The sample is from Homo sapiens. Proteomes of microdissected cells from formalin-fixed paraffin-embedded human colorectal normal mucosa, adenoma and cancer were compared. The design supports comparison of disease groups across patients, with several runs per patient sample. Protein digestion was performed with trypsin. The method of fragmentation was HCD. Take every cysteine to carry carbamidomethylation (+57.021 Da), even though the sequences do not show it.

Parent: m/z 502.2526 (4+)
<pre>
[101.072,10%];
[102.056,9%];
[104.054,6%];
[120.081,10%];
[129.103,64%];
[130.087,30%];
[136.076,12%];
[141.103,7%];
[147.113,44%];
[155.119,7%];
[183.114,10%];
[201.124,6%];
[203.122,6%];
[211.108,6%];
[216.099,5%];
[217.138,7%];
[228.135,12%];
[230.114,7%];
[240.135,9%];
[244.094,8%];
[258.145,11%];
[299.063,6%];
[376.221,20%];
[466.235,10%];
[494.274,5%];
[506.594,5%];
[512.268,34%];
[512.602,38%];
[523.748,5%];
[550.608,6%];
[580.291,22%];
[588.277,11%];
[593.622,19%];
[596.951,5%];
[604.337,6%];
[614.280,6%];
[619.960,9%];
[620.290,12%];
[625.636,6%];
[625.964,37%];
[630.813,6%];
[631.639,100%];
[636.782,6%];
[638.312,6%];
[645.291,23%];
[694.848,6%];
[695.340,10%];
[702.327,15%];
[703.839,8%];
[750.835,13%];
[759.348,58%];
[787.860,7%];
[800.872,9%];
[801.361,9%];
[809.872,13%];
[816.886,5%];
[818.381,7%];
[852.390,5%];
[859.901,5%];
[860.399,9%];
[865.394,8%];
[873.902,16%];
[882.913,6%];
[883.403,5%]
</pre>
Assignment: INEDMRLMRQDIDTQK (secure, 99%)
Modified residues: none; Calculated monoisotopic mass: 2004.9721 Da; Explained intensity: 59%; Bonds covered: 9 of 15; From protein: DNA repair protein RAD50 (RAD50, Q92878); Location: 997-1012; Measured neutral mass: 2004.981 Da; Order not shown by the fragments: M5-R6, L7-R9, Q10-D11, I12-D13, T14-Q15
What each peak is: 147.11 (y1+ +K), 376.22 (y3+ +TQ), 604.34 (y5+ +ID), 512.27 (y12+++), 550.61 (y13+++ +D), 593.62 (y14+++ +E), 631.64 (y15+++ +N), 228.14 (b2+ +IN), 759.35 (b6+), 580.29 (b9++ +LMR), 129.10 (y1-H2O+), 130.09 (y1-NH3+), 258.15 (y2-NH3+), 702.33 (y6-NH3+), 211.11 (b2-NH3+), 216.10 (int NE-CO), 230.11 (int TQ), 244.09 (int NE), 101.07 (immonium Q), 102.06 (immonium E), 104.05 (immonium M), 512.60 (y12+++ isotope)